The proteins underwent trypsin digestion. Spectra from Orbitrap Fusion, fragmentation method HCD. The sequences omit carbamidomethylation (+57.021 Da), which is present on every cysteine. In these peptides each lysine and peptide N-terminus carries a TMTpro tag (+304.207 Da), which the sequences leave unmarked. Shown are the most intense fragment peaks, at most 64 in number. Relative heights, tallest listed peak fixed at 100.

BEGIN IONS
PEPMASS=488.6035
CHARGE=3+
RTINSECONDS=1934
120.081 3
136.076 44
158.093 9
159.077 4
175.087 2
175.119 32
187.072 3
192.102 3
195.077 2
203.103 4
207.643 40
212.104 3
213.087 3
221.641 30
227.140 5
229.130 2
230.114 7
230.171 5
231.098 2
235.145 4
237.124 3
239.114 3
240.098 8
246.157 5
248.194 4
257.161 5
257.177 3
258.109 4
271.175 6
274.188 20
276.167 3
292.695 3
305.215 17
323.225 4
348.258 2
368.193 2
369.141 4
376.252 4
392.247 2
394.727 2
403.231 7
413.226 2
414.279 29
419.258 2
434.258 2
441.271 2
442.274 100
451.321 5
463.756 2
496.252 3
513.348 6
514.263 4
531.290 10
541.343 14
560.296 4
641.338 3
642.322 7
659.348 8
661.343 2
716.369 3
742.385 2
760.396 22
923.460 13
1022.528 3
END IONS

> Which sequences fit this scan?
HVYTQQEVR
Confidence: 0.99
Alternatives: nothing close

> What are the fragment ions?
mz,ion
136.08,Imm-Y
158.09,y1-NH3
175.12,y1
212.10,int TQ-H2O
221.64,b1++
230.11,int TQ
240.10,int QE-H2O
257.16,y2-NH3
258.11,int QE
271.18,b2++
274.19,y2
305.22,whole tag
403.23,y3
414.28,a1
442.27,b1
513.35,a2
514.26,y4-NH3
531.29,y4
541.34,b2
641.34,y5-H2O
642.32,y5-NH3
659.35,y5
742.39,y6-H2O
760.40,y6
923.46,y7
1022.53,y8

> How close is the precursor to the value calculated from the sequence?
theoretical_mz=488.6024; error=+2.3 ppm.

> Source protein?
FIG4 phosphoinositide 5-phosphatase (Fig4, A6KTC8), residues 56 to 64.

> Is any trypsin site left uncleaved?
No site was missed.

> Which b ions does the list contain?
b1 and b2.